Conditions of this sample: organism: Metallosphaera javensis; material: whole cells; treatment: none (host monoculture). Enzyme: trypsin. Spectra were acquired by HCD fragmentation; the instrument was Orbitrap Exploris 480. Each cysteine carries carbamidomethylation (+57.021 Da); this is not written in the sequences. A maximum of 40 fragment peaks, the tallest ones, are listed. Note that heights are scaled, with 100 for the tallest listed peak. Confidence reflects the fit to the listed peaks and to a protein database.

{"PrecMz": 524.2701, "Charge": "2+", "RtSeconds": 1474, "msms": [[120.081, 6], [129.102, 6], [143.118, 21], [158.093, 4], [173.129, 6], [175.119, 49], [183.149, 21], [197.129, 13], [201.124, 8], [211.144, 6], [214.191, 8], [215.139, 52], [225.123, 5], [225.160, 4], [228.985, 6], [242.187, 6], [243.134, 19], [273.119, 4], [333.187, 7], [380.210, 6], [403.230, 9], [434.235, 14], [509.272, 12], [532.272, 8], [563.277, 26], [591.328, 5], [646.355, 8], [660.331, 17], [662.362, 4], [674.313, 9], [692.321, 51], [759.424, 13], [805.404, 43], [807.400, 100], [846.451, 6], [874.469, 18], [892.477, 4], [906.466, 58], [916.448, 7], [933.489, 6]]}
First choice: EIIEETGTR - firm
Intensity explained: 41%
Bond coverage: 6 of 8
Observed mass: 1046.526 Da
Matched peaks:
mz,ion
215.139,a2
692.321,y6
175.119,y1
805.404,y7
563.277,y5
243.134,b2
434.235,y4
674.313,y6-H2O
333.187,y3
225.123,b2-H2O
158.093,y1-NH3